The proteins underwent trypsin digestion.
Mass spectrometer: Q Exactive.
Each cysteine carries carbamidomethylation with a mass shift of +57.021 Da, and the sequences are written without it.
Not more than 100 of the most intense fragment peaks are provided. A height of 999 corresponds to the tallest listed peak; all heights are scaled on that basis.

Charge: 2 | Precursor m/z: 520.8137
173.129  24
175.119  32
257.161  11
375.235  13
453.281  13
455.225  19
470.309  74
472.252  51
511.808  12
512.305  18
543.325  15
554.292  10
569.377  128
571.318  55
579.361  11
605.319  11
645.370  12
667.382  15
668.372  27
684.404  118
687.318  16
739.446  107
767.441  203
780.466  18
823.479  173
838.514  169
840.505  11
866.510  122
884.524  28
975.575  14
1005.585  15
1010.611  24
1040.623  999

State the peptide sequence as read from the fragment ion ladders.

The precursor at m/z 520.8137 with charge 2+ has a neutral mass of 1039.613 Da.

y ladder (C-terminus first), start = water + proton (19.018):
y1 175.119: +156.101 = R
y 470.309: +295.190 = a stretch of undetermined residues
y 569.377: +99.068 = V
y 684.404: +115.027 = D
y 840.505: +156.101 = R
The last y ion falls 200.12 short of MH+, which corresponds to possibly L/I + S, or T + V (order not shown)

b series, N-terminal end first, starting from the mass of a proton (1.007):
b 472.252: +471.245 = a stretch of undetermined residues
b 571.318: +99.066 = V
b 668.372: +97.054 = P
b 767.441: +99.069 = V
b 866.510: +99.069 = V
Delta mass, final b ion to full peptide (MH+ minus water): 156.10 = R

Putting the steps together: (200.12 Da)RDVPVVR. This is not a full sequence.

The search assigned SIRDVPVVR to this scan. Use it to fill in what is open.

The gap of 200.12 is SI, calculated 200.116.
Whole peptide: calculated 1039.614 Da, measured 1039.613.

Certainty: near certain, 99%
Annotated peaks: [(173.129, "a2"), (175.119, "y1"), (257.161, "y2-NH3"), (453.281, "y4-NH3"), (455.225, "b4-NH3"), (470.309, "y4"), (472.252, "b4"), (511.808, "precursor-H2O++"), (512.305, "precursor-NH3++"), (543.325, "a5"), (554.292, "b5-NH3"), (569.377, "y5"), (571.318, "b5"), (667.382, "y6-NH3"), (668.372, "b6"), (684.404, "y6"), (739.446, "a7"), (767.441, "b7"), (823.479, "y7-NH3"), (838.514, "a8"), (840.505, "y7"), (866.510, "b8"), (1040.623, "precursor")]